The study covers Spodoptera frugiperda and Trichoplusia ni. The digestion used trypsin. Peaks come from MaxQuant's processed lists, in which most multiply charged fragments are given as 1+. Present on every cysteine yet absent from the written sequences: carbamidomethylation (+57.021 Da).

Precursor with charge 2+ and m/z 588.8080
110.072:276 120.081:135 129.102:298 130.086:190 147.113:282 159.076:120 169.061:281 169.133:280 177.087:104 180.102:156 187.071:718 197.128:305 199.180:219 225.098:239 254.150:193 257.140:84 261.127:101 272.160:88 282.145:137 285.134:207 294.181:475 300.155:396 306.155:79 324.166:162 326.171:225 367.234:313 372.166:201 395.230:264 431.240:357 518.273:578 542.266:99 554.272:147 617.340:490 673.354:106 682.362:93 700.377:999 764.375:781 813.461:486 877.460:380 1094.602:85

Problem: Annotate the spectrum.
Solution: 147.113 -> y1 | 294.181 -> y2 | 431.240 -> y3 | 518.273 -> y4 | 617.340 -> y5 | 764.375 -> y6 | 877.460 -> y7 | 187.071 -> b2 | 300.155 -> b3 | 129.102 -> y1-H2O | 130.086 -> y1-NH3 | 700.377 -> y6-CH4SO | 813.461 -> y7-CH4SO | 169.061 -> b2-H2O | 282.145 -> b3-H2O | 395.230 -> b4-H2O | 542.266 -> b5-H2O | 159.076 -> a2 | 272.160 -> a3 | 225.098 -> int. SH | 257.140 -> int. HF-CO | 261.127 -> int. IM[Oxidation] | 285.134 -> int. HF | 306.155 -> int. VSH-H2O | 324.166 -> int. VSH | 372.166 -> int. SHF | 110.072 -> imm(H) | 120.081 -> imm(F)

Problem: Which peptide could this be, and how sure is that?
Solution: EGLIM[Oxidation]VSHFK
Assignment confidence: 99%

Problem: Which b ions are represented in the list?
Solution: b2 and b3.

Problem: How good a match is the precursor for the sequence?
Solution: By calculation the m/z is 588.8077, which means an error of +0.5 ppm.